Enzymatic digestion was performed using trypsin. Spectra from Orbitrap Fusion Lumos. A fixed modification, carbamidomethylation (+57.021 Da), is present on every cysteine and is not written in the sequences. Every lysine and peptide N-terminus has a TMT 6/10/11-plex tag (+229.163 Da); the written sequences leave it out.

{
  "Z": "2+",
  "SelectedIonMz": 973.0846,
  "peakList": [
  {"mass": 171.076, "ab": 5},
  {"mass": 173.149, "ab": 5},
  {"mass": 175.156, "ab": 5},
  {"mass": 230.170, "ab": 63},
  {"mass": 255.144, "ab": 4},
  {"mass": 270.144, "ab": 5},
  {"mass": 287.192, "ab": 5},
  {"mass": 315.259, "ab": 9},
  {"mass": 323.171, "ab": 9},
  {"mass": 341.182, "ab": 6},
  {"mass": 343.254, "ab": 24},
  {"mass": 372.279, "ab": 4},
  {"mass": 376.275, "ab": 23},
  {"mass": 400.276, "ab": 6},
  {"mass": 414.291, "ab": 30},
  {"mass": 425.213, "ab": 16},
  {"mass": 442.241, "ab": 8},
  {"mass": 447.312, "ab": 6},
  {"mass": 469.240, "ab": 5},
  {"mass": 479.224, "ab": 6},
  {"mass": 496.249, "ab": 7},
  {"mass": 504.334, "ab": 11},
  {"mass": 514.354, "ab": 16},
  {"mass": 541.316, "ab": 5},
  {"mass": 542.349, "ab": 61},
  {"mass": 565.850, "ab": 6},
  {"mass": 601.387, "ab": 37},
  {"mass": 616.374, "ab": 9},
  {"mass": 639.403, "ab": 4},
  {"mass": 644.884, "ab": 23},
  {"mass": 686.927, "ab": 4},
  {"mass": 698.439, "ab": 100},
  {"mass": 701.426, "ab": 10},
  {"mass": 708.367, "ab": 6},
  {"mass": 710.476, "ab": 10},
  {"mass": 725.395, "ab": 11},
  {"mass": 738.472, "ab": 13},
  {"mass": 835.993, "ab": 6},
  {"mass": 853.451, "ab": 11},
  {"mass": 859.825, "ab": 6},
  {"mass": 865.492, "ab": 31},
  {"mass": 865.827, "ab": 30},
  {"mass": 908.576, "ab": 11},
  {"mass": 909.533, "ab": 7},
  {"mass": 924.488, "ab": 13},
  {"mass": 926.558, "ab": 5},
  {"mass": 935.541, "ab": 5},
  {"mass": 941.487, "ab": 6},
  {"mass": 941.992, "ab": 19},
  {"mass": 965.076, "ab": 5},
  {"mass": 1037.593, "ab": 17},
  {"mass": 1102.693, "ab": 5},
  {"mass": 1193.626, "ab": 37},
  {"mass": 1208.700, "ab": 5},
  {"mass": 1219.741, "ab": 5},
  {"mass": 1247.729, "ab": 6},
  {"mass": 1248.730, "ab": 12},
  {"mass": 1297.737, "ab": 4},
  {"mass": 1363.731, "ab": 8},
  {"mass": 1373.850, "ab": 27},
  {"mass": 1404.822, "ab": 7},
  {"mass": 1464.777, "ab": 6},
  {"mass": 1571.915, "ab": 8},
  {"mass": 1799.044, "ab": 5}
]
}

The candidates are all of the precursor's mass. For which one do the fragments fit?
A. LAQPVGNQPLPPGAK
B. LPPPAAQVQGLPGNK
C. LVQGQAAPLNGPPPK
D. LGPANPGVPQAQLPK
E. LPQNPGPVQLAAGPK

The answer is LAQPVGNQPLPPGAK, option A. Matched b and y ions stand at 14 for A, 2 for B, 2 for C, 4 for D and 3 for E.

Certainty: 99%
Ions assigned: 376.275 = y1; 447.312 = y2; 504.334 = y3; 601.387 = y4; 698.439 = y5; 908.576 = y7; 343.254 = b1; 414.291 = b2; 542.349 = b3; 639.403 = b4; 738.472 = b5; 909.533 = b7; 1037.593 = b8; 1247.729 = b10; 315.259 = a1; 514.354 = a3; 710.476 = a5; 1219.741 = a10; 323.171 = internal-PPGA; 496.249 = internal-PVGNQ; 230.170 = tag ion